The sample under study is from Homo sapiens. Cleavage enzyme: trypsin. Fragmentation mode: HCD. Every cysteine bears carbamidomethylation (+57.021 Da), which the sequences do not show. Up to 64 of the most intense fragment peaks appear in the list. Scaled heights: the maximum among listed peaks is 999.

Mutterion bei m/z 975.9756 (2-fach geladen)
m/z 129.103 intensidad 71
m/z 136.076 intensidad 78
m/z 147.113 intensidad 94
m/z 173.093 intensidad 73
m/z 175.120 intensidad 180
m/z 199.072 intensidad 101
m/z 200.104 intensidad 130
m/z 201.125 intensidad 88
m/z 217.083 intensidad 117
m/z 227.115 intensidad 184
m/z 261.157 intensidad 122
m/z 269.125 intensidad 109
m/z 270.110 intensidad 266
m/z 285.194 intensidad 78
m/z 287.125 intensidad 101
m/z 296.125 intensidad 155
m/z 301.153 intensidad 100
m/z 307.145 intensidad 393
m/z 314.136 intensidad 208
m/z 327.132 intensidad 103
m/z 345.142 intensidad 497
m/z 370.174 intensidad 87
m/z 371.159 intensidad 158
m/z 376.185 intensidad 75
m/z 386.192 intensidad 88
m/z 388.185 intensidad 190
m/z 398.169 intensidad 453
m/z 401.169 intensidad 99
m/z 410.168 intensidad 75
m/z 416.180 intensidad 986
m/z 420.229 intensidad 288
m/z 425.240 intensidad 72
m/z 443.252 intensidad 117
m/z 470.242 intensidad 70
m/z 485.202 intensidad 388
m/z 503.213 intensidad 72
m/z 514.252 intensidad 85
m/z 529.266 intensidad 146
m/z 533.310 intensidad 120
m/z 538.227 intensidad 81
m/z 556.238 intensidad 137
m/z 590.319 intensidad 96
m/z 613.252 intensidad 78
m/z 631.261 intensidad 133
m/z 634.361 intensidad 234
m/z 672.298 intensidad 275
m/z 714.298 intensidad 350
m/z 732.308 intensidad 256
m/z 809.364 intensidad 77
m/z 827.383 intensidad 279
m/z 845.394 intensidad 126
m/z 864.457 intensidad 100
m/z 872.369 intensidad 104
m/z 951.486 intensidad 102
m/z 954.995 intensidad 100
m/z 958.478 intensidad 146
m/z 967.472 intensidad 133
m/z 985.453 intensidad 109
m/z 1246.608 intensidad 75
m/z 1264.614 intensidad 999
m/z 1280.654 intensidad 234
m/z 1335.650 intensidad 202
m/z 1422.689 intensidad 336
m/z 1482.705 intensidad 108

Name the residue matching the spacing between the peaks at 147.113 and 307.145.
For a gap of 160.032, the match is cysteine (C) with carbamidomethylation, with residue mass 160.031.

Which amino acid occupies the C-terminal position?
Lysine (K).

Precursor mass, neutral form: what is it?
1949.937 Da. Working: subtract the proton mass 1.00728 from the m/z, then multiply by 2.

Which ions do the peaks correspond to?
147.113 is y1 +K | 307.145 is y2 +C | 420.229 is y3 +I | 533.310 is y4 +I | 634.361 is y5 +T | 864.457 is y7 +TE | 951.486 is y8 +S | 1264.614 is y11 +PSE | 1335.650 is y12 +A | 1422.689 is y13 +S | 217.083 is b2 +N[Deamidated]T | 345.142 is b4 +AG | 416.180 is b5 +A | 529.266 is b6 +I | 129.103 is y1-H2O | 1246.608 is y11-H2O | 199.072 is b2-H2O | 270.110 is b3-H2O | 327.132 is b4-H2O | 398.169 is b5-H2O | 388.185 is a5 | 173.093 is int TA | 200.104 is int AGA | 201.125 is int IS | 296.125 is int PSE-H2O | 301.153 is int TAGA | 314.136 is int PSE | 401.169 is int PSES | 631.261 is int PSESTE

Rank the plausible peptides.
N[Deamidated]TAGAISAPSESTETIICK 0.99

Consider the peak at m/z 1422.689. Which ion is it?
The peak at m/z 1422.689 is y13: the last 13 residues (SAPSESTETIICK), charge 1+.

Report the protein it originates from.
Titin (TTN, Q8WZ42), residues 21279 to 21297.

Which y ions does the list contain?
y1, y2, y3, y4, y5, y7, y8, y11, y12 and y13.